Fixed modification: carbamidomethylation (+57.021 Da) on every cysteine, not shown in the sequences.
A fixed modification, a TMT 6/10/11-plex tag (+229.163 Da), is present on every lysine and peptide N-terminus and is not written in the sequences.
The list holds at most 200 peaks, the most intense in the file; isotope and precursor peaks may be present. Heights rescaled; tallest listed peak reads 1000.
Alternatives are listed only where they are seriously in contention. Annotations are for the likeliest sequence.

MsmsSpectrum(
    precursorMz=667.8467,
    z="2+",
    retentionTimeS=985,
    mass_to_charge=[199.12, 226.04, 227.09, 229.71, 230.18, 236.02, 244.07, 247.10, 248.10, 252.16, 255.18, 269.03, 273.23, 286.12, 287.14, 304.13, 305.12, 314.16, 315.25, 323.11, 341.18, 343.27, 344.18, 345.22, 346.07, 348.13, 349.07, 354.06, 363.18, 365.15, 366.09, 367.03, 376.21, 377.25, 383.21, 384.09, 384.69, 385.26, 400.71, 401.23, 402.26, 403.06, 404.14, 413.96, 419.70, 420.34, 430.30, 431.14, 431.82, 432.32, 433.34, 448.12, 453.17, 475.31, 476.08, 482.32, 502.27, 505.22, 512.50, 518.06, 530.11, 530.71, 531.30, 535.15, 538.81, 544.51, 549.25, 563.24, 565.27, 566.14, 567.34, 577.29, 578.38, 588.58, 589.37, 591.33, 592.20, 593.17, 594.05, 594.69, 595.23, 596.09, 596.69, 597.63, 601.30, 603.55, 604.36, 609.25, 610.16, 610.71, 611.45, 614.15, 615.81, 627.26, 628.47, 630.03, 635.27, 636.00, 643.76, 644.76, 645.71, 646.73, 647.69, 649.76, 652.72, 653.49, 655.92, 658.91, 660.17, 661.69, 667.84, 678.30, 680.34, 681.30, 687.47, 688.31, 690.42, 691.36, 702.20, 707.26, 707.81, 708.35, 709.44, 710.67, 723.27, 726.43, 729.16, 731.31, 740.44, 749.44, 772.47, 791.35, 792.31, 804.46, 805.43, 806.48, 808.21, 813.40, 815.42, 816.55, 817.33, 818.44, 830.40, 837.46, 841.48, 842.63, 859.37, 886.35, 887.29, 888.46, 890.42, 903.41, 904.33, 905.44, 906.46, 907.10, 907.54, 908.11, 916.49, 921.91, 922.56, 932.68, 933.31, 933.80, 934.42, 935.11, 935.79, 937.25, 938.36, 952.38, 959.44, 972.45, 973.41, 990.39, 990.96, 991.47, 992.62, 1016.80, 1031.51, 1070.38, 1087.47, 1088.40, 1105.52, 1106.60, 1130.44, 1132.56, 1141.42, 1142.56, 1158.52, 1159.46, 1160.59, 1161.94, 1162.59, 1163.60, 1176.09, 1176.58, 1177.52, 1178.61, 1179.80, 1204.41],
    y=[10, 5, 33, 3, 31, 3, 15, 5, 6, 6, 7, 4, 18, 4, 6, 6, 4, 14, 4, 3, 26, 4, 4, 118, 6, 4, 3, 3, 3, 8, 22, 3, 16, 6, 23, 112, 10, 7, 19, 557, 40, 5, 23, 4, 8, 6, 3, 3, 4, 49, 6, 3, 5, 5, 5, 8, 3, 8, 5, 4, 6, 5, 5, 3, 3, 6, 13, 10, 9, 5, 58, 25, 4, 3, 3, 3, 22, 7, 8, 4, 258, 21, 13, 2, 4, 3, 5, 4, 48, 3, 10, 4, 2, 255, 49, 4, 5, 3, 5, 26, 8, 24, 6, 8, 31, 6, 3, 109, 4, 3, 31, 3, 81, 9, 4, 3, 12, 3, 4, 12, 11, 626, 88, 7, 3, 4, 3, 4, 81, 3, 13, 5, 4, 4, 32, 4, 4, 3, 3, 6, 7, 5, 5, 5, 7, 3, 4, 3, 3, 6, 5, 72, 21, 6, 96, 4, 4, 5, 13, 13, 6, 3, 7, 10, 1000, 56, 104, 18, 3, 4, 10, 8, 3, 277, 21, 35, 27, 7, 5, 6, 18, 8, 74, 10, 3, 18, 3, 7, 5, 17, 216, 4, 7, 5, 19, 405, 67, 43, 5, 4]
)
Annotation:
- 401.23: y(3)
- 627.26: y(5)
- 740.44: y(6)
- 903.41: y(7)
- 990.39: y(8)
- 345.22: b(1)
- 432.32: b(2)
- 595.23: b(3)
- 708.35: b(4)
- 805.43: b(5)
- 934.42: b(6)
- 1160.59: b(8)
- 383.21: y(3)-18
- 384.09: y(3)-17
- 610.16: y(5)-17
- 577.29: b(3)-18
- 404.14: a(2)
- 567.34: a(3)
- 680.34: a(4)
- 906.46: a(6)
- 658.91: p-18^2
- 402.26: y(3) isotope
- 433.34: b(2) isotope
- 578.38: b(3)-18 isotope
- 596.09: b(3) isotope
- 709.44: b(4) isotope
- 806.48: b(5) isotope
- 904.33: y(7) isotope
Potential peptides: {"DSYIPEPER": "99%"}
Theoretical neutral mass: 1333.6717 Da
Mass error: +5.4 ppm
Intensity explained: 67%
Bonds covered: 7 of 8
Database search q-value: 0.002
Taxon: Escherichia coli
Order not shown by the fragments: P7-E8

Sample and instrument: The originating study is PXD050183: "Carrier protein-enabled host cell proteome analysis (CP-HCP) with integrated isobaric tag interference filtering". The biological material was derived from Escherichia coli. The sample: strain: DH5-alpha; material: cell lysate digest; medium: LB broth. enzyme=trypsin. Recorded with CID fragmentation (instrument: Orbitrap Fusion). Fragment masses are of low resolution, good to about 0.5 m/z.